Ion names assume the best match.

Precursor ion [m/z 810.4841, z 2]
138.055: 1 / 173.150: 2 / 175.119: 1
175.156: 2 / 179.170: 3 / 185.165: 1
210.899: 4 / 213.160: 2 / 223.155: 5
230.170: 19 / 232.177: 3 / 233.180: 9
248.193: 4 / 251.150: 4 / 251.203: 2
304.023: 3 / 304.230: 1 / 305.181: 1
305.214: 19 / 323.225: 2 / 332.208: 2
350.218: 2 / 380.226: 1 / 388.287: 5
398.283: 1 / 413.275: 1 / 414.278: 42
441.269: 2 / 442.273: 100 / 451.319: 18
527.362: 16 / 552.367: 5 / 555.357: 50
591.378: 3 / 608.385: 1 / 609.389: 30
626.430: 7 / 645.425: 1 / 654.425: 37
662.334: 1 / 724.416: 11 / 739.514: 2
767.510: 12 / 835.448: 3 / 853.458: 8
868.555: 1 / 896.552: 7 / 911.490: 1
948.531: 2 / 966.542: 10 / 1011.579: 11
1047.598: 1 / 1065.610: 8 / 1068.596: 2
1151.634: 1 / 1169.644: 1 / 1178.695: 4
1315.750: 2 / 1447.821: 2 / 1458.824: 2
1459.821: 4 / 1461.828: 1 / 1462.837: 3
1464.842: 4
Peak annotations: [(185.17, "internal-IV-CO"), (213.16, "internal-IV"), (305.21, "intact tag"), (414.28, "a1"), (442.27, "b1"), (451.32, "y1"), (527.36, "a2"), (552.37, "y2"), (555.36, "b2"), (591.38, "y3-H2O"), (609.39, "y3"), (626.43, "a3"), (654.43, "b3"), (724.42, "y4"), (739.51, "a4"), (767.51, "b4"), (835.45, "y5-H2O"), (853.46, "y5"), (868.56, "a5"), (896.55, "b5"), (948.53, "y6-H2O"), (966.54, "y6"), (1011.58, "b6"), (1047.60, "y7-H2O"), (1065.61, "y7"), (1068.60, "b7"), (1151.63, "b8-H2O"), (1169.64, "b8"), (1178.70, "y8")]
Peptide call: [TMTpro]-HIVLEDGTK[TMTpro]
Est. probability: 0.99
Mods: a TMTpro tag on the N-terminus and a TMTpro tag on K9
Calculated monoisotopic mass: 1618.9540 Da
Bond coverage: 8 of 8
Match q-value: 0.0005
From protein: Carbamoyl-phosphate synthase [ammonia], mitochondrial (Cps1, P07756)
Position in protein: 47-55
Organism: Rattus norvegicus
Observed mass: 1618.954 Da
Termini: one end was not made by the enzyme

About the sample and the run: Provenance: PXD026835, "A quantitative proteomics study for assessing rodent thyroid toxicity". The biological material was derived from Rattus norvegicus. Tissue lysed in RIPA buffer with inhibitors; SP3 digestion with trypsin; TMTpro 16-plex labelling; two fractions; nano-LC (UltiMate 3000, NanoMate ESI) on Q Exactive HF, top-15 data-dependent acquisition. Sample details: strain: Wistar (RjHan:WI), male; material: liver; fraction: 2. Proteolysis: trypsin. Measured on Q Exactive HF (HCD).